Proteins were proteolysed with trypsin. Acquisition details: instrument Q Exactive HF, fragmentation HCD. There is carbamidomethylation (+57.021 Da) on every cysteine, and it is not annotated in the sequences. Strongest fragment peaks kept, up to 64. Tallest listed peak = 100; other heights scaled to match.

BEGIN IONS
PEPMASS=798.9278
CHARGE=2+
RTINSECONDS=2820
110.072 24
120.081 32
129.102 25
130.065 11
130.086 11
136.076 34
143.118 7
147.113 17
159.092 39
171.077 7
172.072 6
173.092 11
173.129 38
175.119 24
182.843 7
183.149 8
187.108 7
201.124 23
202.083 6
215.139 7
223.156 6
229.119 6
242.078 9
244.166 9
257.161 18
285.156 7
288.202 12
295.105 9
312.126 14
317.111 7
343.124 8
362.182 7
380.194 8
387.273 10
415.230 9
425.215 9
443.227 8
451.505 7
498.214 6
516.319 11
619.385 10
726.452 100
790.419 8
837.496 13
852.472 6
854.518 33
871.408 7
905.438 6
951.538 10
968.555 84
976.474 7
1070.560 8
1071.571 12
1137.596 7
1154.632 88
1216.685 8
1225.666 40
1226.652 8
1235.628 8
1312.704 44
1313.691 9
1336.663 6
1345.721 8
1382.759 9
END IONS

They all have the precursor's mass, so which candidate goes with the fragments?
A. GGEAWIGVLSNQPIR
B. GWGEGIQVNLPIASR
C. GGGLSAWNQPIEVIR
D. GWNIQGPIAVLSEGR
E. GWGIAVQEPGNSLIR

C, which is GGGLSAWNQPIEVIR. Matching b and y ions: 2 for A, 1 for B, 14 for C, 1 for D and 2 for E.

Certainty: secure
Identified fragments: 159.092 imm. W, 172.072 b3, 173.129 int. LS-28, 175.119 y1, 201.124 int. LS, 229.119 int. EV, 257.161 a4, 285.156 b4, 288.202 y2, 387.273 y3, 415.230 a6, 425.215 b6-18, 443.227 b6, 516.319 y4, 726.452 y6, 790.419 prec-17^2, 854.518 y7, 871.408 b9, 951.538 y8-17, 968.555 y8, 1137.596 y9-17, 1154.632 y9, 1225.666 y10, 1312.704 y11